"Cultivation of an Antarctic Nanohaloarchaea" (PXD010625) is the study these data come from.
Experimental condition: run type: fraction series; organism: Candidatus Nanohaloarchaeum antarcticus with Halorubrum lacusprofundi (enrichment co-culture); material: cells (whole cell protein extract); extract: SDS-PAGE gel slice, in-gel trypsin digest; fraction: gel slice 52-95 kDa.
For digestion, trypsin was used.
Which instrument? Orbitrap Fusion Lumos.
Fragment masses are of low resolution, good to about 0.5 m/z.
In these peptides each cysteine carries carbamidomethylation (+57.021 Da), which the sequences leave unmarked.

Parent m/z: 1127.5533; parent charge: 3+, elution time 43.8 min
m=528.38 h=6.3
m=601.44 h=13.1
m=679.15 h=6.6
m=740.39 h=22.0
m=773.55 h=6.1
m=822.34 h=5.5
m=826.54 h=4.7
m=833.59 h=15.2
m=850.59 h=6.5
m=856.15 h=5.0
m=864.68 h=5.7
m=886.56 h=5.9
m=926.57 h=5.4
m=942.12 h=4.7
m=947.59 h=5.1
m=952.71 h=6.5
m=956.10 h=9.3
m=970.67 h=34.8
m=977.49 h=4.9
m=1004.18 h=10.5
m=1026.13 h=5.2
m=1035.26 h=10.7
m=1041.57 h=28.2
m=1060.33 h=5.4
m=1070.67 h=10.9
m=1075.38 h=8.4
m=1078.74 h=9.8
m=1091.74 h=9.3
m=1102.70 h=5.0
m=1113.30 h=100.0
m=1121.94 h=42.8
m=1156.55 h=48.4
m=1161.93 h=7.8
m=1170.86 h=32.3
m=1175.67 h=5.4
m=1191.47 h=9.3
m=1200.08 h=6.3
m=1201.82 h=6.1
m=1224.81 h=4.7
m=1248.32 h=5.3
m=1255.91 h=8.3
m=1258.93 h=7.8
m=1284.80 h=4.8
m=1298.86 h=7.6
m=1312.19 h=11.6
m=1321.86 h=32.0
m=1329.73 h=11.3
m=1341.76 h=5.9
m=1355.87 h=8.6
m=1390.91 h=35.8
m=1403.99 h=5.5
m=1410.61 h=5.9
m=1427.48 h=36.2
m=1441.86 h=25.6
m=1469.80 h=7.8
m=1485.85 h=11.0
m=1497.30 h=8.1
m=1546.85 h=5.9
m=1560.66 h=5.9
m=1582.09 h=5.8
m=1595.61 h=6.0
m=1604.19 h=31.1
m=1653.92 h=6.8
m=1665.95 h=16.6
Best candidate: (ac)-SLERPDSVDDGAGERTPDELEALLGDLVVDR (99%)
Calculated mass: 3379.6379 Da | Explained intensity: 66% | Bond coverage: 18 of 30 | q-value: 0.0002 | Observed mass: 3379.638 Da | Stretches of unproven order: S1-E3, P5-D6, S7-V8, G11-G13, R15-T16, P17-D18, G25-D26, L27-D30
Matched peaks: y5 (601.44); y7 (773.55); y8 (886.56); y10 (1070.67); y13 (1441.86); y15 (1653.92); y17^2+ (956.10); y21^2+ (1113.30); y22^2+ (1170.86); y27^2+ (1427.48); y28^3+ (1004.18); b4 (528.38); b6 (740.39); b8 (926.57); b9 (1041.57); b10 (1156.55); b13 (1341.76); b18^2+ (970.67); b19^2+ (1035.26); b20^2+ (1091.74); b22^2+ (1191.47); b23^2+ (1248.32); b26^2+ (1390.91); b30^2+ (1604.19); y25-H2O^2+ (1312.19); b19-H2O^2+ (1026.13); parent-H2O^3+ (1121.94)